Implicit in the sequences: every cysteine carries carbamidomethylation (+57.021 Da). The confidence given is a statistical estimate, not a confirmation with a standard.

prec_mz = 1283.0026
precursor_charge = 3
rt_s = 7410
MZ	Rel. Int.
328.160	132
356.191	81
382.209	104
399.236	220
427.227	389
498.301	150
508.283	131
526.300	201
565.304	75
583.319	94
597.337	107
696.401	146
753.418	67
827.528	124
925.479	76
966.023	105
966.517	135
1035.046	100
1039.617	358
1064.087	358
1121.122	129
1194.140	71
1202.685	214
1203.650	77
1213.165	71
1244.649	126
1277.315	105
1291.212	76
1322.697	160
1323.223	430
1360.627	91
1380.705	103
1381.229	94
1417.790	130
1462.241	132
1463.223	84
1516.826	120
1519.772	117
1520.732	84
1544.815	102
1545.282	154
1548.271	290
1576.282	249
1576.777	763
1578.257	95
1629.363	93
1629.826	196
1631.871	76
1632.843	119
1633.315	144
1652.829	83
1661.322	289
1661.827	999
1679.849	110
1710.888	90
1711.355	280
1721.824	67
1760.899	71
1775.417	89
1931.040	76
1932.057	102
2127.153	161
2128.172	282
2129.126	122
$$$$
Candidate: VAGAGAVGLGGDYDGVTM(+15.99)LPVGLEDVSKYPDLIAELLR (0.90)
PTMs: oxidation on M18 | Calculated monoisotopic mass: 3845.9761 Da | Error: +2.6 ppm | Share of listed intensity explained: 64% | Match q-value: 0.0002 | Observed mass: 3845.986 Da
Peak annotations: 827.528 is y(7), 1039.617 is y(9), 1202.685 is y(10), 1417.790 is y(12), 1631.871 is y(14), 1931.040 is y(17), 966.023 is y(17)++, 2127.153 is y(19), 1064.087 is y(19)++, 1194.140 is y(21)++, 1244.649 is y(22)++, 1322.697 is y(24)++, 1576.282 is y(29)++, 1632.843 is y(30)++, 1661.322 is y(31)++, 1710.888 is y(32)++, 356.191 is b(5), 427.227 is b(6), 526.300 is b(7), 583.319 is b(8), 696.401 is b(9), 753.418 is b(10), 925.479 is b(12), 1652.829 is y(31)-NH3++, 508.283 is b(7)-H2O, 565.304 is b(8)-H2O, 399.236 is a(6), 498.301 is a(7), 1277.315 is parent-NH3+++, 966.517 is y(17)++ iso1, 1576.777 is y(29)++ iso1, 1661.827 is y(31)++ iso1, 1932.057 is y(17) iso1, 2128.172 is y(19) iso1

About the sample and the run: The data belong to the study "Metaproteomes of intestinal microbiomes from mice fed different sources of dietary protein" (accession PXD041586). Conditions of this sample: strain: C57BL/6J; material: feces; treatment: 20% casein protein diet. The peptides come from proteins digested with trypsin. Spectra were acquired by HCD fragmentation; the instrument was Q Exactive HF.